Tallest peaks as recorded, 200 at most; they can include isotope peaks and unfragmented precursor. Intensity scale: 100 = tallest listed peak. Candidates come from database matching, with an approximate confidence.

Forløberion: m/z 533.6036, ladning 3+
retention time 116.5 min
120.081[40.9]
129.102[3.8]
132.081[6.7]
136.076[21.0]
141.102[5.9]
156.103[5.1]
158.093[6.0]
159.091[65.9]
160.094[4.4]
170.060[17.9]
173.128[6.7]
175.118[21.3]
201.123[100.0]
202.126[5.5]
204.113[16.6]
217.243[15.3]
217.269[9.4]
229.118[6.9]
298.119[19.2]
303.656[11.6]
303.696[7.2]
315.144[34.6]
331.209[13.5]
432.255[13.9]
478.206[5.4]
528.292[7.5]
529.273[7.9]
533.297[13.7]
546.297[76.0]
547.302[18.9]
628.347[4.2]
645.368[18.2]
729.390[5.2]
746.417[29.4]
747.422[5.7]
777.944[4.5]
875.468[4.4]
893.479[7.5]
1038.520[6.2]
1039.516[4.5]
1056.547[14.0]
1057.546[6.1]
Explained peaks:
m/z 120.081: imm F
m/z 136.076: imm Y
m/z 158.093: y1-NH3
m/z 159.091: imm W
m/z 160.094: imm W 13C
m/z 175.118: y1
m/z 201.123: a2
m/z 202.126: a2 13C
m/z 229.118: b2
m/z 315.144: int. WQ
m/z 331.209: y3
m/z 432.255: y4
m/z 478.206: int. WQY
m/z 528.292: y5-H2O
m/z 529.273: y5-NH3
m/z 546.297: y5
m/z 547.302: y5 13C
m/z 628.347: y6-NH3
m/z 645.368: y6
m/z 729.390: y7-NH3
m/z 746.417: y7
m/z 747.422: y7 13C
m/z 875.468: y8-H2O
m/z 893.479: y8
m/z 1056.547: y9
m/z 1057.546: y9 13C
Peptide: DIWQYFTVNTGVR
Certainty: 0.99
Calculated mass: 1597.7889 Da; Intensity explained: 78%; Cleavages seen: 9 of 12; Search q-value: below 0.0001; Protein match: GMP synthase [glutamine-hydrolyzing] (guaA, Q8DU81); Location: 435-447; Protein's organism: Streptococcus mutans; Order not fixed by the main ion series: D1-I2, W3-Q4, G11-V12

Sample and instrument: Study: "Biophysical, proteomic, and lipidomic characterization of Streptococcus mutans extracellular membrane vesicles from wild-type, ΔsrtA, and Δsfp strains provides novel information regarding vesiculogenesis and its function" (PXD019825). Sample species: Streptococcus mutans serotype C. Sample conditions: material: cytoplasmic membrane; medium: Terleckyj defined medium; genotype: wild type. Cleavage enzyme: trypsin. The peptides were measured on Q Exactive HF.